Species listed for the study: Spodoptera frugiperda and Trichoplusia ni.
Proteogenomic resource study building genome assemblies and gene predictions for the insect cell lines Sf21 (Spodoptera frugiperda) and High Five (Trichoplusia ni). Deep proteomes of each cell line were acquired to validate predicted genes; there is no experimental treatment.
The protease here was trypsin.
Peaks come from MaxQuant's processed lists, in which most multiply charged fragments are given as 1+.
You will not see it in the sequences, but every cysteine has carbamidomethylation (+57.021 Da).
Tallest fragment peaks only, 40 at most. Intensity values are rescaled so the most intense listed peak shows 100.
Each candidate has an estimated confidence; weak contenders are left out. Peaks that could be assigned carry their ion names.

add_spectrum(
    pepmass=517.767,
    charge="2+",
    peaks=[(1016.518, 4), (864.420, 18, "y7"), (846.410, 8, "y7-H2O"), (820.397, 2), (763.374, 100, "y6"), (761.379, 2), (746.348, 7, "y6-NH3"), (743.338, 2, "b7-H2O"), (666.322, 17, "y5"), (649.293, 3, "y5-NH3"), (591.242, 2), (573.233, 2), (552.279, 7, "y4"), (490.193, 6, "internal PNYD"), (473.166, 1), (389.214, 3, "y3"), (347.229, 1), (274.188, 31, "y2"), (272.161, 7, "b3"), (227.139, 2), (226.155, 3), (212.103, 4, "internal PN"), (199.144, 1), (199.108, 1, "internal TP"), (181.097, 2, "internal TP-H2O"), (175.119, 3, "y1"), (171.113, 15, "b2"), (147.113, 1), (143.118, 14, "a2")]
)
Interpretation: GLTPNYDVR (confidence 0.99)
Formula: C45H71N13O15
Theoretical neutral mass: 1033.5193 Da
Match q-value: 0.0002
Measured neutral mass: 1033.519 Da
Stretches of unproven order: G1-L2